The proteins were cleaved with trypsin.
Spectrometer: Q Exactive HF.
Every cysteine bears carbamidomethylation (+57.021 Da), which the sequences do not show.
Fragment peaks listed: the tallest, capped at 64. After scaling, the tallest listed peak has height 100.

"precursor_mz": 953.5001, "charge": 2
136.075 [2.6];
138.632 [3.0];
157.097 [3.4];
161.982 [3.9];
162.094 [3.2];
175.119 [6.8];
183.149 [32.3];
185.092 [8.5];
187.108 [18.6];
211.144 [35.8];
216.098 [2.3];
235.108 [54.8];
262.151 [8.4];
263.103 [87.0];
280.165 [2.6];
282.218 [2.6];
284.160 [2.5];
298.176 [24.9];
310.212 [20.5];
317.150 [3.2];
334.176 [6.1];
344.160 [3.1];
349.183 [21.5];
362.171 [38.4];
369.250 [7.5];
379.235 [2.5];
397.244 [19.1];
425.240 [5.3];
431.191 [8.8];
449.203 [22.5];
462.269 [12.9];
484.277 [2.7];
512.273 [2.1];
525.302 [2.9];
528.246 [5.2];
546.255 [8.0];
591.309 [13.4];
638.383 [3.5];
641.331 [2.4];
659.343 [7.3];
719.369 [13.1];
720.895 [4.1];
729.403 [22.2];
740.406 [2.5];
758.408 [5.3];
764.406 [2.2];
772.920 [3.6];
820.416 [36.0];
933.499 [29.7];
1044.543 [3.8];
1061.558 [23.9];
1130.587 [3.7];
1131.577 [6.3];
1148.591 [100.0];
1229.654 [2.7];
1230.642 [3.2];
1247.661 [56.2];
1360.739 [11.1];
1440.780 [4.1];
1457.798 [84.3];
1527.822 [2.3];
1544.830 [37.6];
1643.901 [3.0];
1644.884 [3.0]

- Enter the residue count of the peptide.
  17 residues in total.

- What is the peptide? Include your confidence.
  DFVSPIVSQLTQELSSR (confidence 0.99)

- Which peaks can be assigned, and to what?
  157.097 int. SP-CO, 175.119 y_1, 183.149 int. PI-CO, 185.092 int. SP, 187.108 int. VS, 211.144 int. PI, 216.098 int. SQ, 235.108 a_2, 262.151 y_2, 263.103 b_2, 280.165 int. SPI-H2O, 284.160 int. VSP, 298.176 int. SPI, 310.212 int. PIV, 334.176 a_3, 344.160 b_3-H2O, 349.183 y_3, 362.171 b_3, 397.244 int. VSPI, 431.191 b_4-H2O, 449.203 b_4, 462.269 y_4, 525.302 int. PIVSQ, 528.246 b_5-H2O, 546.255 b_5, 591.309 y_5, 641.331 b_6-H2O, 659.343 b_6, 719.369 y_6, 720.895 y_13-NH3(2+), 729.403 y_13(2+), 758.408 b_7, 764.406 y_14-NH3(2+), 772.920 y_14(2+), 820.416 y_7, 933.499 y_8, 1061.558 y_9, 1130.587 y_10-H2O, 1148.591 y_10, 1229.654 y_11-H2O, 1230.642 y_11-NH3, 1247.661 y_11, 1360.739 y_12, 1440.780 y_13-NH3, 1457.798 y_13, 1544.830 y_14, 1643.901 y_15

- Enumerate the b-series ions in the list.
  b2, b3, b4, b5, b6 and b7.

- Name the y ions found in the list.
  y1, y2, y3, y4, y5, y6, y7, y8, y9, y10, y11, y12, y13, y14 and y15.

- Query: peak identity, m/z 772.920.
  m/z 772.920: y_14(2+), the last 14 residues (SPIVSQLTQELSSR), charge 2+.

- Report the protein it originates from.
  Apolipophorins (Q9U943, Locusta migratoria), residues 3107 to 3123.